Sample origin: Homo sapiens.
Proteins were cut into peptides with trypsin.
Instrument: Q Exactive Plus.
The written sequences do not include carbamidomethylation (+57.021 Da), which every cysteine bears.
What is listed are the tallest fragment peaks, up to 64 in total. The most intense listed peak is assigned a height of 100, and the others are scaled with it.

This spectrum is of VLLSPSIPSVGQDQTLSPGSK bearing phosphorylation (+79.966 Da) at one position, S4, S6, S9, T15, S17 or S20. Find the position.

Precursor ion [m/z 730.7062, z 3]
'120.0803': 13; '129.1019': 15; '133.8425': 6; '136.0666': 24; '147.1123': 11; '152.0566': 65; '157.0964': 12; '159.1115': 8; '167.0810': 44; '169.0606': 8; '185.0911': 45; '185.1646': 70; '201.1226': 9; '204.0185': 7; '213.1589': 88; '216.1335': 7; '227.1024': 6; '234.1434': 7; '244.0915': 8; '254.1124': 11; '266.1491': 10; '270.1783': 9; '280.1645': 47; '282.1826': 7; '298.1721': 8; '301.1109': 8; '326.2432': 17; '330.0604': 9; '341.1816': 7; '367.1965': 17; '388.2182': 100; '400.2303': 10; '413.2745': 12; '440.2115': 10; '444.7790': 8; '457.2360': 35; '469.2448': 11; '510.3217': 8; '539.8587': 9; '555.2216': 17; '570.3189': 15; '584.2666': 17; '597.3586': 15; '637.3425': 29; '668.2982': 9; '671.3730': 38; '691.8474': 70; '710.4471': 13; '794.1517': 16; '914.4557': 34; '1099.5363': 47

The answer is S17, corresponding to VLLSPSIPSVGQDQTLS[Phospho]PGSK. On the basis of y5 at 555.2216 and y6 at 668.2982, the site that fits is S17, not T15. The modification must be on S17, not on S20, to fit y2 at 234.1434 and y4 at 388.2182. y5 at 555.2216 and y6 at 668.2982 will fit S17 but will not fit S9.

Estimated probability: 99%
Labelled peaks:
* 388.22 = y4
* 213.16 = b2
* 691.85 = y14-H3PO4²⁺
* 185.16 = a2
* 1099.54 = y11-H3PO4
* 185.09 = internal-SP
* 167.08 = internal-SP-H2O
* 671.37 = y7-H3PO4
* 457.24 = y5-H3PO4
* 914.46 = y9-H3PO4
* 584.27 = internal-PSVGQD
* 326.24 = b3
* 555.22 = y5
* 129.10 = y1-H2O
* 570.32 = y6-H3PO4
* 597.36 = b6
* 710.45 = b7
* 413.27 = b4
* 157.10 = internal-VG
* 147.11 = y1
* 668.30 = y6
* 201.12 = internal-LS
* 301.11 = internal-GQD
* 510.32 = b5
* 244.09 = internal-QD
* 216.13 = y2-H2O
* 234.14 = y2
* 341.18 = internal-PSVG